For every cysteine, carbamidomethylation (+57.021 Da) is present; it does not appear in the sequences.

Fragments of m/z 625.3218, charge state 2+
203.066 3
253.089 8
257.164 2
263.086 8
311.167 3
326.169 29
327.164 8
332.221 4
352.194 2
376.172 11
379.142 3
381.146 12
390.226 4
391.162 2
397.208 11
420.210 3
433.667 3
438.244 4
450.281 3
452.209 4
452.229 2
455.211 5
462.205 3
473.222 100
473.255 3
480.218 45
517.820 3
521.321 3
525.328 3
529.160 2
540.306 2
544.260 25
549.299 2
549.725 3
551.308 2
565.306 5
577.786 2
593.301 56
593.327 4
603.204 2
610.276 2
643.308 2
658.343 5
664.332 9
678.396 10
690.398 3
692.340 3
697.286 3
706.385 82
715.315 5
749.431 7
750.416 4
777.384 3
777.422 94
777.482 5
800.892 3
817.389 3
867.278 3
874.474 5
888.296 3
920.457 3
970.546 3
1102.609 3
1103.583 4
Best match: DHGAVIIAPLDE
Est. probability: 99%
Other possibilities: none in contention
Elemental formula: C55H88N14O19; Theoretical neutral mass: 1248.6350 Da; Bond coverage: 8 of 11; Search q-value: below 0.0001; Species: Caulobacter vibrioides; Measured neutral mass: 1248.629 Da; Termini: one end was not made by the enzyme
Identified fragments: 263.09 (y2); 376.17 (y3); 473.22 (y4); 544.26 (y5); 253.09 (b2); 381.15 (b4); 480.22 (b5); 593.30 (b6); 706.39 (b7); 777.42 (b8); 874.47 (b9); 455.21 (y4-H2O); 462.21 (b5-H2O); 565.31 (a6); 749.43 (a8); 326.17 (int PLD); 397.21 (int APLD)

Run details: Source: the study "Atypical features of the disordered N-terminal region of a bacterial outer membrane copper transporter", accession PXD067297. The sample comes from Caulobacter vibrioides NA1000. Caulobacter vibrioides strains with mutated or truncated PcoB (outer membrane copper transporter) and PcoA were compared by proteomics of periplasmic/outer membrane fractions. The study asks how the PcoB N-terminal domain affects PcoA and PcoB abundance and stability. The sample: strain: NA1000; medium: PYE. Proteins were cut into peptides with trypsin. Instrument | timsTOF Pro.